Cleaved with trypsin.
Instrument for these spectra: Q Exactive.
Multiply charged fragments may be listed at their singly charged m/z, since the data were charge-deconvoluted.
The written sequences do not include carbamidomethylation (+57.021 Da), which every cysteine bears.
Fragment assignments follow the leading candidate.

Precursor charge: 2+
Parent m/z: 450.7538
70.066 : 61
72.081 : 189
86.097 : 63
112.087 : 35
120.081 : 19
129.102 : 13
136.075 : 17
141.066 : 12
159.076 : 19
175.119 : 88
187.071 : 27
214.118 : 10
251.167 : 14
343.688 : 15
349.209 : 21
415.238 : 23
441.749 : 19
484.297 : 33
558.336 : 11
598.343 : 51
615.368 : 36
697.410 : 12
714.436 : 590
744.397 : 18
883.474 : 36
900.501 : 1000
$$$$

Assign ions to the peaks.
p at 900.501 | y6 at 714.436 | imm V at 72.081 | y1 at 175.119 | imm L/I at 86.097 | y5-NH3 at 598.343 | y5 at 615.368 | imm R-NH3 at 112.087 | y4-NH3 at 484.297 | b2 at 187.071 | y7^2 at 415.238 | y6-NH3^2 at 349.209 | a2 at 159.076 | p-H2O^2 at 441.749 | y4^2 at 251.167 | y6-NH3 at 697.410 | VN internal at 214.118

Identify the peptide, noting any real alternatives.
ADVNGLRR
Conf.: very high

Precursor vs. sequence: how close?
That is an error of -0.7 ppm, since the calculated m/z is 450.7541.

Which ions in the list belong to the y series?
y1, y4, y5, y6 and y7.

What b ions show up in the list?
b2.